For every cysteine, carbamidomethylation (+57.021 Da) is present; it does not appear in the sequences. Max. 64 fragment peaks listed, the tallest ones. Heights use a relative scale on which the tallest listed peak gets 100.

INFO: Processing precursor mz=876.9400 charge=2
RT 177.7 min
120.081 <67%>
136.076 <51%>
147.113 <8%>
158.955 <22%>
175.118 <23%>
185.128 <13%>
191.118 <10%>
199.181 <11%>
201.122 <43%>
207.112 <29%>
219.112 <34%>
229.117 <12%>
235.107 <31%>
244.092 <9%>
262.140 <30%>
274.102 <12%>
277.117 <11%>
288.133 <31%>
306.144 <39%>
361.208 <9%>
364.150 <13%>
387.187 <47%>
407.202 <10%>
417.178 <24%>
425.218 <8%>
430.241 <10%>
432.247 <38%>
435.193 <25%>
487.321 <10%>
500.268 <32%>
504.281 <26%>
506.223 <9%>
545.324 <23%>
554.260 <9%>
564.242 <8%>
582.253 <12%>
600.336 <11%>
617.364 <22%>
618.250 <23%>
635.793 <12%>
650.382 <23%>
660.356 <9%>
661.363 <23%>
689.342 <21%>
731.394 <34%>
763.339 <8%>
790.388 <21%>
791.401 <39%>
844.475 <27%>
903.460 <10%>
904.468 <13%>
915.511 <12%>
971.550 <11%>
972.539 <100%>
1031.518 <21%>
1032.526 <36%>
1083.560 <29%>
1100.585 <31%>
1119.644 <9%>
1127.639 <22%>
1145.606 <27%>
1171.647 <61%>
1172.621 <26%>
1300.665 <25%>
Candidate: FASFEAQGALAN(deam)IAVDK [0.90]
Mods: deamidation on N12 | Calculated monoisotopic mass: 1751.8730 Da | Error: -4.3 ppm | Neutral mass: 1751.865 Da | Order not fixed by the main ion series: F1-A2
Interpreted peaks: 120.081 (immonium F); 147.113 (y1); 185.128 (internal AL); 191.118 (a2); 201.122 (internal N(deam)I-CO); 207.112 (internal SF-CO); 219.112 (b2); 229.117 (internal N(deam)I); 235.107 (internal SF); 262.140 (y2); 277.117 (internal FE); 288.133 (b3-H2O); 306.144 (b3); 361.208 (y3); 364.150 (internal SFE); 432.247 (y4); 545.324 (y5); 554.260 (a5); 564.242 (b5-H2O); 582.253 (b5); 660.356 (y6); 731.394 (y7); 763.339 (b7-H2O); 844.475 (y8); 915.511 (y9); 972.539 (y10); 1083.560 (y11-NH3); 1100.585 (y11); 1171.647 (y12); 1300.665 (y13)

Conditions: Source species: Homo sapiens. The digest was prepared with trypsin. Dissociation method: HCD.